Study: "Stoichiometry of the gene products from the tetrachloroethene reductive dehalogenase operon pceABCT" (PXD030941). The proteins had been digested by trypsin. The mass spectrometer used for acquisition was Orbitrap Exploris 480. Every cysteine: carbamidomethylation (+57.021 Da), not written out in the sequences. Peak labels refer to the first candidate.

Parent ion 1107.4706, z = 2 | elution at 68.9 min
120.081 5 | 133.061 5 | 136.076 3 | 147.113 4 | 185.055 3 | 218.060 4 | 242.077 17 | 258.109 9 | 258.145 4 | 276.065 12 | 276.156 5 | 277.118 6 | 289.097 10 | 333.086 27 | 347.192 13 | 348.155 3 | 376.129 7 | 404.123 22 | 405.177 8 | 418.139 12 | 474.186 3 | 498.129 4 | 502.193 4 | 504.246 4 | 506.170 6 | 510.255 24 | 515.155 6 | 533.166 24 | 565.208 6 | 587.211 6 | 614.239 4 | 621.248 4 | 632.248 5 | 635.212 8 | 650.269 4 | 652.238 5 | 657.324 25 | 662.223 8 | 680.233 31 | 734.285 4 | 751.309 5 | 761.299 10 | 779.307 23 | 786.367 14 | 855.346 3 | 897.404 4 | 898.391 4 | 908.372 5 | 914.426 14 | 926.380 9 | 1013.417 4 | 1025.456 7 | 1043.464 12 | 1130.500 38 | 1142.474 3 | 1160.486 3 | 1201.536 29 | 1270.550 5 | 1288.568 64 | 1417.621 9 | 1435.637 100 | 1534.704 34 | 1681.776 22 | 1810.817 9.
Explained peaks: y1 +K at 147.113, y2 +E at 276.156, y3 +A at 347.192, y4 +Y at 510.255, y5 +F at 657.324, y6 +E at 786.367, y7 +Q at 914.426, y8 +E at 1043.464, y9 +S at 1130.500, y10 +A at 1201.536, y11 +S at 1288.568, y12 +F at 1435.637, y13 +V at 1534.704, y14 +F at 1681.776, y15 +E at 1810.817, b2 +DC at 276.065, b3 +G at 333.086, b4 +A at 404.123, b5 +E at 533.166, b6 +F at 680.233, b7 +V at 779.307, y2-H2O at 258.145, y7-NH3 at 897.404, y8-H2O at 1025.456, y11-H2O at 1270.550, y12-H2O at 1417.621, b5-H2O at 515.155, b6-H2O at 662.223, b7-H2O at 761.299, a4 at 376.129, a6 at 652.238, a7 at 751.309, internal CG at 218.060, internal EQ at 258.109, internal EF at 277.118, internal CGA at 289.097, internal AEF at 348.155, internal QEF at 405.177, internal CGAE at 418.139, internal SEQE at 474.186, immonium F at 120.081, immonium Y at 136.076
What it could be:
- DCGAEFVFSASEQEFYAEK: 0.99
Modifications: only the fixed ones
Matched intensity: 86%
Precursor neutral mass: 2212.927 Da